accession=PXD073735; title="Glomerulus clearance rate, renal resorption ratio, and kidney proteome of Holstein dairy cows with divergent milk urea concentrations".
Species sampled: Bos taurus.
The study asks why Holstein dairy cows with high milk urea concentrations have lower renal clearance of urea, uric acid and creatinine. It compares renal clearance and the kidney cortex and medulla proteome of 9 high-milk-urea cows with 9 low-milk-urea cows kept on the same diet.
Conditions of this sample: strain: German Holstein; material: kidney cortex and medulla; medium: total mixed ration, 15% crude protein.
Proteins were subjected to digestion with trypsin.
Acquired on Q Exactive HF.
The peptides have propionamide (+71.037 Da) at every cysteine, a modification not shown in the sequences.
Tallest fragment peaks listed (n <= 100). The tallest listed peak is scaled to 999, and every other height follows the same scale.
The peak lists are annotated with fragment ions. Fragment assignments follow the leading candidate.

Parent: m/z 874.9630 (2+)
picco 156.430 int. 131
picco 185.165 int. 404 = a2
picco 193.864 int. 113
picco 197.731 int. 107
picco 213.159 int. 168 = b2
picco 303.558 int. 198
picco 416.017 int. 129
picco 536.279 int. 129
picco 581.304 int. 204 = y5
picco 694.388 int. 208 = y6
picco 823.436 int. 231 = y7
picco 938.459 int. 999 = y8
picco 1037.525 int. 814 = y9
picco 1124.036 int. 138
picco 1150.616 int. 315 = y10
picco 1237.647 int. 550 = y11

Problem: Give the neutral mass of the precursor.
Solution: 1747.911 Da; that is (m/z − 1.00728) times 2.

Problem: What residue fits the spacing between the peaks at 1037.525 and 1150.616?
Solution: The residue mass of leucine or isoleucine (L/I) is 113.084, which matches the gap of 113.091.

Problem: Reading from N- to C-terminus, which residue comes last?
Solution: It is arginine (R).

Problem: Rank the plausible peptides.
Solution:
#1 VIGNQSLVN[Deamidated]ELAYTAR (prob. 99%)

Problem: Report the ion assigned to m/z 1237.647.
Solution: The ion at m/z 1237.647 is y11, corresponding to the last 11 residues (SLVNELAYTAR), charge 1+.

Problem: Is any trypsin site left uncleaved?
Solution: None were missed.

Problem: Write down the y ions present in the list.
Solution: y5, y6, y7, y8, y9, y10 and y11.